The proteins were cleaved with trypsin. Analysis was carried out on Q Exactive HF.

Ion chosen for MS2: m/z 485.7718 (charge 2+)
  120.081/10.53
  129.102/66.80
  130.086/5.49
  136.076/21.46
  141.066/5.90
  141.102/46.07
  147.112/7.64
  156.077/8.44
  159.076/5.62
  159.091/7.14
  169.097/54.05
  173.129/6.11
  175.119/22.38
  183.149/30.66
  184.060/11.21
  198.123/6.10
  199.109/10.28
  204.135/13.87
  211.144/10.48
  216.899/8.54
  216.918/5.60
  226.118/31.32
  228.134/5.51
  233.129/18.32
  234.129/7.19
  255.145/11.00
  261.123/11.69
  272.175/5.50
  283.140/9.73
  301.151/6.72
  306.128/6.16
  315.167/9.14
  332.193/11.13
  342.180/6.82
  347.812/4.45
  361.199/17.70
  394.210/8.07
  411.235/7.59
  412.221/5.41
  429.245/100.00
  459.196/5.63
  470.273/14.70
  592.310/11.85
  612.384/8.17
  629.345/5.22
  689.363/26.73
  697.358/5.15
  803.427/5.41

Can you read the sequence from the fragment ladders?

With m/z 485.7718 and charge 2+, the precursor has a neutral mass of 969.529 Da.

y fragments, read from the C-terminus, starting with one water and one proton (19.018):
y1 147.112: +128.094 = K
y2 204.135: +57.023 = G
y3 332.193: +128.058 = Q
y4 429.245: +97.052 = P
y5 592.310: +163.065 = Y
y6 689.363: +97.053 = P
Remainder from the last y ion to MH+: 281.17 = a stretch that the mass alone does not identify

That gives [281.17 Da]PYPQGK; these steps do not settle the rest.

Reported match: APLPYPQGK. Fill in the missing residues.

The gap of 281.17 is APL, calculated 281.174.
Peptide mass: 969.528 Da (calculated).

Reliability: 99%
Assigned peaks: 129.102 (y1-H2O) | 130.086 (y1-NH3) | 136.076 (imm Y) | 141.102 (a2) | 147.112 (y1) | 169.097 (b2) | 183.149 (internal-PL-CO) | 198.123 (internal-PQ-CO) | 204.135 (y2) | 211.144 (internal-PL) | 226.118 (internal-PQ) | 233.129 (internal-PY-CO) | 261.123 (internal-PY) | 283.140 (internal-PQG) | 315.167 (y3-NH3) | 332.193 (y3) | 411.235 (y4-H2O) | 412.221 (y4-NH3) | 429.245 (y4) | 592.310 (y5) | 689.363 (y6)